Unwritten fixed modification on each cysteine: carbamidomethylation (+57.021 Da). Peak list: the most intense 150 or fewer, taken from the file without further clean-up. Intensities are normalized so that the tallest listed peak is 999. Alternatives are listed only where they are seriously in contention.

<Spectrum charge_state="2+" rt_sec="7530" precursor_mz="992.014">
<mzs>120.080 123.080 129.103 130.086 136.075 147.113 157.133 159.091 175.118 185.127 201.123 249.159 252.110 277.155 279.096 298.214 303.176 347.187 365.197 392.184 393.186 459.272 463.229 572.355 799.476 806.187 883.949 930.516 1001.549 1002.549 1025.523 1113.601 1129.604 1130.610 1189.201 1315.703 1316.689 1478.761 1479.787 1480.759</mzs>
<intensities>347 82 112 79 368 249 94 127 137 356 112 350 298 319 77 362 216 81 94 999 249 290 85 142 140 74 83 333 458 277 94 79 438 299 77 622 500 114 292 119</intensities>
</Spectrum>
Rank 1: LYDLYWQAMNLLGVQR, probability 0.99
Chemical formula: C92H139N23O24S | Calculated monoisotopic mass: 1982.0084 Da | Cleavages seen: 12 of 15 | Protein: Myb-binding protein 1A (Mybbp1a, O35821) | Position in protein: 1134-1149 | Protein's organism: Rattus norvegicus
What each peak is: 175.118 is y1; 303.176 is y2; 459.272 is y4; 572.355 is y5; 799.476 is y7; 930.516 is y8; 1001.549 is y9; 1129.604 is y10; 1315.703 is y11; 1478.761 is y12; 277.155 is b2; 392.184 is b3; 249.159 is a2; 279.096 is internal YD; 136.075 is immonium Y; 159.091 is immonium W; 393.186 is b3 isotope; 1002.549 is y9 isotope; 1130.610 is y10 isotope

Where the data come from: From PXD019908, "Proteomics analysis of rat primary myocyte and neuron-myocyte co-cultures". This one is from Rattus norvegicus. The sample: material: neonatal cardiomyocyte and sympathetic neuron co-culture cells; treatment: co-culture with sympathetic stellate neurons. Protease for the digest: trypsin. These spectra were measured on Q Exactive.